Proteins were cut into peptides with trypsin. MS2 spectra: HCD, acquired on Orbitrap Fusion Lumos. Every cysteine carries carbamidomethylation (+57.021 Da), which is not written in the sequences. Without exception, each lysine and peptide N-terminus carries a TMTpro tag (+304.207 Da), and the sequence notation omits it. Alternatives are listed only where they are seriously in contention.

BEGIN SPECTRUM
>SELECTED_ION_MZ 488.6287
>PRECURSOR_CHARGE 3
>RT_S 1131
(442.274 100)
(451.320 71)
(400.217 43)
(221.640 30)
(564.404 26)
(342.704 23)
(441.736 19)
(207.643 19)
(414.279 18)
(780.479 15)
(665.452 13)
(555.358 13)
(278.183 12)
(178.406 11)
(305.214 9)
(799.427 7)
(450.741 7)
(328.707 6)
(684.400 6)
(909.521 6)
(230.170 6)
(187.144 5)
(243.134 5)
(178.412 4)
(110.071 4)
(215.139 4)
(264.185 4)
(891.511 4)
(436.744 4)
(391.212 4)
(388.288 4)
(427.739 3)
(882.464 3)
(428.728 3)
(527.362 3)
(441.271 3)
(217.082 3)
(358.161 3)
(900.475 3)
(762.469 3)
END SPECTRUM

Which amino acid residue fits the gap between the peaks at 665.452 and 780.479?
The gap amounts to 115.027; the matching residue is aspartate (D) at residue mass 115.027.

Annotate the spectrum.
110.071 -> imm(H), 187.144 -> internal TL-28, 215.139 -> internal TL, 217.082 -> internal DT, 221.640 -> b1^2, 243.134 -> internal LE, 278.183 -> b2^2, 305.214 -> whole tag, 342.704 -> b3^2, 358.161 -> internal LED, 391.212 -> b4-18^2, 400.217 -> b4^2, 414.279 -> a1, 441.736 -> b5-18^2, 442.274 -> b1, 450.741 -> b5^2, 451.320 -> y1, 527.362 -> a2, 555.358 -> b2, 564.404 -> y2, 665.452 -> y3, 684.400 -> b3, 762.469 -> y4-18, 780.479 -> y4, 799.427 -> b4, 882.464 -> b5-18, 891.511 -> y5-18, 900.475 -> b5, 909.521 -> y5

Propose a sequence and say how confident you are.
HLEDTLK (prob. 0.99)

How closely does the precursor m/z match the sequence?
m/z (calc) = 488.6286; error = +0.1 ppm.

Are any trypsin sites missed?
No missed sites.